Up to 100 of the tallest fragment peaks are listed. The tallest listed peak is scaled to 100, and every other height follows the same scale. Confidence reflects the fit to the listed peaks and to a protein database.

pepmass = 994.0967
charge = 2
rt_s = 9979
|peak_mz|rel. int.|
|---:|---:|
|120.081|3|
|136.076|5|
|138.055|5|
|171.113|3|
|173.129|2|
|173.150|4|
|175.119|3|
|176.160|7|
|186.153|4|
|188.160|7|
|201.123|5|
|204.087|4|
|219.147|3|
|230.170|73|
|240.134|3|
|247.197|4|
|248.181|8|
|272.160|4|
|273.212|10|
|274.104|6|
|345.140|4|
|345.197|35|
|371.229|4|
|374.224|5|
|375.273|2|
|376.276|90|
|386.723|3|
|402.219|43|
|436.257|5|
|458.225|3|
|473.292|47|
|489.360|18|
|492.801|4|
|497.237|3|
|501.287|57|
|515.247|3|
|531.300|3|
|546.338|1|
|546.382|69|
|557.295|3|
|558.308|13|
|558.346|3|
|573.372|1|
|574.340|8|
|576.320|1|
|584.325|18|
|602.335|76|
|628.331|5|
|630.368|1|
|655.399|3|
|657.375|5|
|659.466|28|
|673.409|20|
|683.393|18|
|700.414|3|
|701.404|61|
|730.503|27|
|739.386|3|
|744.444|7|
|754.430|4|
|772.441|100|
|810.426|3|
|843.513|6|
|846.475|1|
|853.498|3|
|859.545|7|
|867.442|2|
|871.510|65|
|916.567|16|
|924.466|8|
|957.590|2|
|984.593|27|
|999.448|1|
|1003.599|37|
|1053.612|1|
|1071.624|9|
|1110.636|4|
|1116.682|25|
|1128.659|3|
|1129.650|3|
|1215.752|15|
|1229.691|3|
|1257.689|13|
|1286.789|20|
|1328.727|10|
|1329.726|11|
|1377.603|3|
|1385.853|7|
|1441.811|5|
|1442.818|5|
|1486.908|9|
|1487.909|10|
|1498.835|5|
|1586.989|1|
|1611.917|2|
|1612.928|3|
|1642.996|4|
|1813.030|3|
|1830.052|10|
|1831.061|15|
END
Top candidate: [TMT6plex]-DGVTVAVISGEALGIK[TMT6plex], 99%
Mods: a TMT 6/10/11-plex tag on the N-terminus and a TMT 6/10/11-plex tag on K16
Molecular formula: C83[13C]8H157N19[15N]2O27
Share of listed intensity explained: 86%
Bond coverage: 15 of 15
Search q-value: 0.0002
Protein match: Pirin (PIR, O00625)
Residues: 145-160
Organism: Homo sapiens
Observed mass: 1986.179 Da
Explained peaks: 171.113 [int VA], 173.129 [int VT-CO], 201.123 [int VT], 230.170 [intact tag], 272.160 [int TVA], 274.104 [int SGE], 345.140 [int SGEA], 345.197 [b(1)], 371.229 [int VTVA], 374.224 [a(2)], 376.276 [y(1)], 402.219 [b(2)], 473.292 [a(3)], 489.360 [y(2)], 501.287 [b(3)], 546.382 [y(3)], 574.340 [a(4)], 584.325 [b(4)-H2O], 602.335 [b(4)], 659.466 [y(4)], 673.409 [a(5)], 683.393 [b(5)-H2O], 701.404 [b(5)], 730.503 [y(5)], 744.444 [a(6)], 754.430 [b(6)-H2O], 772.441 [b(6)], 843.513 [a(7)], 853.498 [b(7)-H2O], 859.545 [y(6)], 871.510 [b(7)], 916.567 [y(7)], 984.593 [b(8)], 1003.599 [y(8)], 1053.612 [b(9)-H2O], 1071.624 [b(9)], 1110.636 [b(10)-H2O], 1116.682 [y(9)], 1215.752 [y(10)], 1229.691 [a(11)], 1257.689 [b(11)], 1286.789 [y(11)], 1328.727 [b(12)], 1329.726 [b(12) isotope], 1385.853 [y(12)], 1441.811 [b(13)], 1442.818 [b(13) isotope], 1486.908 [y(13)], 1487.909 [y(13) isotope], 1498.835 [b(14)], 1611.917 [b(15)], 1612.928 [b(15) isotope], 1642.996 [y(15)]

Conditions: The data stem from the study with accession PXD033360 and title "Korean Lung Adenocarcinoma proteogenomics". Sample source (organism): Homo sapiens. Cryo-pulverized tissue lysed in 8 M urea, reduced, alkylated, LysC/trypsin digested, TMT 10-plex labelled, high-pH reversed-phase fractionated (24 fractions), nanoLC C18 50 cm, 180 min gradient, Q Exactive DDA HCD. Sample details: material: lung tissue; clinical group: never-smoker lung adenocarcinoma without EGFR or ALK alteration; extract: tryptic peptides, high-pH reversed-phase fraction, global proteome; fraction: 4. Digest: trypsin. Instrument: Q Exactive; fragmentation: HCD.